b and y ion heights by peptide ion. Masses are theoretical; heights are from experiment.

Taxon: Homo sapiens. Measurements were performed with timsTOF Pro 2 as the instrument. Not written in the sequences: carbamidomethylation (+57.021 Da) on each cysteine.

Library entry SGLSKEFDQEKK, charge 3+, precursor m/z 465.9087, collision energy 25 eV
[
258.145 (Intensität 17) "b3"
526.275 (Intensität 26) "y8^2+"
532.309 (Intensität 29) "y4"
569.791 (Intensität 100) "y9^2+"
602.314 (Intensität 18) "b6"
625.307 (Intensität 41) "b11^2+"
626.333 (Intensität 30) "y10^2+"
647.336 (Intensität 20) "y5"
654.843 (Intensität 97) "y11^2+"
749.383 (Intensität 21) "b7"
794.404 (Intensität 36) "y6"
923.447 (Intensität 26) "y7"
992.468 (Intensität 6) "b9"
1051.542 (Intensität 37) "y8"
1121.511 (Intensität 4) "b10"
]

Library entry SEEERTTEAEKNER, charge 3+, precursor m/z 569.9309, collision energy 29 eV
[
217.082 (Intensität 15) "b2"
273.653 (Intensität 11) "y4^2+"
304.162 (Intensität 16) "y2"
338.175 (Intensität 18) "y5^2+"
346.124 (Intensität 11) "b3"
366.662 (Intensität 8) "b6^2+"
373.693 (Intensität 12) "y6^2+"
417.185 (Intensität 7) "b7^2+"
418.204 (Intensität 39) "y3"
438.215 (Intensität 11) "y7^2+"
481.707 (Intensität 33) "b8^2+"
517.225 (Intensität 7) "b9^2+"
539.262 (Intensität 14) "y9^2+"
546.299 (Intensität 35) "y4"
581.747 (Intensität 16) "b10^2+"
617.313 (Intensität 17) "y10^2+"
631.268 (Intensität 12) "b5"
645.794 (Intensität 19) "b11^2+"
675.342 (Intensität 14) "y5"
681.834 (Intensität 15) "y11^2+"
702.815 (Intensität 11) "b12^2+"
732.316 (Intensität 11) "b6"
746.355 (Intensität 100) "y12^2+"
746.379 (Intensität 18) "y6"
767.337 (Intensität 8) "b13^2+"
810.877 (Intensität 28) "y13^2+"
833.364 (Intensität 22) "b7"
875.422 (Intensität 16) "y7"
962.406 (Intensität 32) "b8"
976.469 (Intensität 15) "y8"
1033.443 (Intensität 16) "b9"
1077.517 (Intensität 10) "y9"
1162.486 (Intensität 24) "b10"
]

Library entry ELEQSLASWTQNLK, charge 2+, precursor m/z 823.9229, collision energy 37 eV
[
243.134 (Intensität 63) "b2"
372.177 (Intensität 27) "b3"
500.235 (Intensität 49) "b4"
502.298 (Intensität 34) "y4"
587.267 (Intensität 22) "b5"
603.346 (Intensität 52) "y5"
700.351 (Intensität 53) "b6"
771.388 (Intensität 38) "b7"
789.425 (Intensität 100) "y6"
858.420 (Intensität 53) "b8"
876.457 (Intensität 100) "y7"
947.495 (Intensität 61) "y8"
1044.500 (Intensität 8) "b9"
1060.579 (Intensität 65) "y9"
1147.611 (Intensität 64) "y10"
1275.669 (Intensität 17) "y11"
]

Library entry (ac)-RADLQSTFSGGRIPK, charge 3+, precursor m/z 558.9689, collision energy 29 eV
[
357.182 (Intensität 17) "b6^2+"
385.183 (Intensität 24) "b3"
407.706 (Intensität 50) "b7^2+"
431.251 (Intensität 18) "y8^2+"
498.267 (Intensität 20) "b4"
525.291 (Intensität 39) "y10^2+"
553.267 (Intensität 53) "b10^2+"
703.375 (Intensität 14) "y13^2+"
713.358 (Intensität 9) "b6"
716.371 (Intensität 43) "b13^2+"
738.894 (Intensität 26) "y14^2+"
814.405 (Intensität 100) "b7"
]

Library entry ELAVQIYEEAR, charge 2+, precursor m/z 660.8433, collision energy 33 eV
[
243.134 (Intensität 35) "b2"
246.156 (Intensität 19) "y2"
314.171 (Intensität 43) "b3"
375.199 (Intensität 22) "y3"
413.239 (Intensität 27) "b4"
504.241 (Intensität 25) "y4"
541.298 (Intensität 7) "b5"
654.382 (Intensität 24) "b6"
667.305 (Intensität 100) "y5"
780.389 (Intensität 54) "y6"
817.445 (Intensität 17) "b7"
908.447 (Intensität 77) "y7"
946.488 (Intensität 10) "b8"
1007.516 (Intensität 26) "y8"
1075.531 (Intensität 17) "b9"
1078.553 (Intensität 41) "y9"
]

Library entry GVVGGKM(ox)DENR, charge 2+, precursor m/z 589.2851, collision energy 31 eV
[
289.162 (Intensität 45) "y2"
418.204 (Intensität 88) "y3"
498.303 (Intensität 54) "b6"
533.231 (Intensität 44) "y4"
680.267 (Intensität 53) "y5"
760.366 (Intensität 59) "b8"
808.362 (Intensität 22) "y6"
865.383 (Intensität 24) "y7"
889.408 (Intensität 29) "b9"
922.405 (Intensität 100) "y8"
1003.451 (Intensität 7) "b10"
1021.473 (Intensität 24) "y9"
]

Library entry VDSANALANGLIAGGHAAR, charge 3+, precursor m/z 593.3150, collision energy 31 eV
[
284.651 (Intensität 35) "y6^2+"
302.135 (Intensität 42) "b3"
373.172 (Intensität 26) "b4"
376.712 (Intensität 100) "y8^2+"
433.254 (Intensität 36) "y9^2+"
454.252 (Intensität 28) "y4"
461.764 (Intensität 34) "y10^2+"
487.215 (Intensität 33) "b5"
511.274 (Intensität 21) "y5"
558.252 (Intensität 29) "b6"
568.295 (Intensität 23) "y6"
639.332 (Intensität 61) "y7"
646.365 (Intensität 33) "y14^2+"
671.336 (Intensität 29) "b7"
703.387 (Intensität 26) "y15^2+"
731.376 (Intensität 51) "b16^2+"
742.373 (Intensität 11) "b8"
752.416 (Intensität 23) "y8"
865.500 (Intensität 7) "y9"
922.522 (Intensität 29) "y10"
1026.521 (Intensität 25) "b11"
]

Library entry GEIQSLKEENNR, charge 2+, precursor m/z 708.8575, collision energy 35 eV
[
428.214 (Intensität 37) "b4"
515.246 (Intensität 100) "b5"
532.247 (Intensität 66) "y4"
628.330 (Intensität 14) "b6"
661.290 (Intensität 84) "y5"
756.425 (Intensität 66) "b7"
789.385 (Intensität 89) "y6"
885.468 (Intensität 19) "b8"
902.469 (Intensität 60) "y7"
989.501 (Intensität 44) "y8"
1117.560 (Intensität 37) "y9"
1230.644 (Intensität 33) "y10"
]